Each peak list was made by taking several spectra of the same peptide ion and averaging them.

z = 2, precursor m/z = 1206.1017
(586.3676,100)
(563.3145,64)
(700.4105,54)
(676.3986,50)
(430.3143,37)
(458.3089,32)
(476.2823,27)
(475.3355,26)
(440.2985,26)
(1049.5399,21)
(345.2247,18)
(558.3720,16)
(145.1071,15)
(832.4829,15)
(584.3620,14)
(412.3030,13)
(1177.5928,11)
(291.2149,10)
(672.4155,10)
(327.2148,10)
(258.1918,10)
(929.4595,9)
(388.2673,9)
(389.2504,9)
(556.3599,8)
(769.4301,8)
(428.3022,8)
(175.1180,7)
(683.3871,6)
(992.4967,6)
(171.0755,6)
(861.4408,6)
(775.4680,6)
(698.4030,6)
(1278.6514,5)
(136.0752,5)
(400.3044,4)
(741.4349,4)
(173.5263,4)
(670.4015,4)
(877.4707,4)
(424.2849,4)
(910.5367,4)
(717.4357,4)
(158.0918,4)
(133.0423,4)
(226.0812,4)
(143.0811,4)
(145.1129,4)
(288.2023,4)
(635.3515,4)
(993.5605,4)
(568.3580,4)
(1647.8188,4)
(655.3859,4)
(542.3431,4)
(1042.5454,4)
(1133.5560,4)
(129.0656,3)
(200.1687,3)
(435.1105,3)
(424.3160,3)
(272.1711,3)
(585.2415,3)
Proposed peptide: [iTRAQ4plex]-LSLQNC[Carbamidomethyl]C[Carbamidomethyl]LTGAGC[Carbamidomethyl]GVLSSTLR - 0.99
Modified residues: an iTRAQ 4-plex tag on the N-terminus, carbamidomethylation on C6, carbamidomethylation on C7 and carbamidomethylation on C13
Formula: C95[13C]3H171N30[15N]O33S3
Theoretical neutral mass: 2410.1889 Da
Explained intensity: 73%
Bonds covered: 16 of 20
Order not fixed by the main ion series: C6-L8, G10-A11, G12-C13
Labelled peaks: 129.0656 (int. GA) | 133.0423 (imm. C(cam)) | 145.1071 (whole tag) | 158.0918 (y(1)-NH3) | 175.1180 (y(1)) | 258.1918 (b(1)) | 288.2023 (y(2)) | 327.2148 (b(2)-H2O) | 345.2247 (b(2)) | 389.2504 (y(3)) | 430.3143 (a(3)) | 435.1105 (int. NC[Carbamidomethyl]C[Carbamidomethyl]) | 440.2985 (b(3)-H2O) | 458.3089 (b(3)) | 476.2823 (y(4)) | 558.3720 (a(4)) | 563.3145 (y(5)) | 568.3580 (b(4)-H2O) | 586.3676 (b(4)) | 672.4155 (a(5)) | 676.3986 (y(6)) | 683.3871 (b(5)-NH3) | 700.4105 (b(5)) | 775.4680 (y(7)) | 832.4829 (y(8)) | 1049.5399 (y(10)) | 1133.5560 (b(8)) | 1177.5928 (y(12)) | 1278.6514 (y(13))

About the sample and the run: The sample comes from Plasmodium falciparum. Precursors were fragmented using HCD.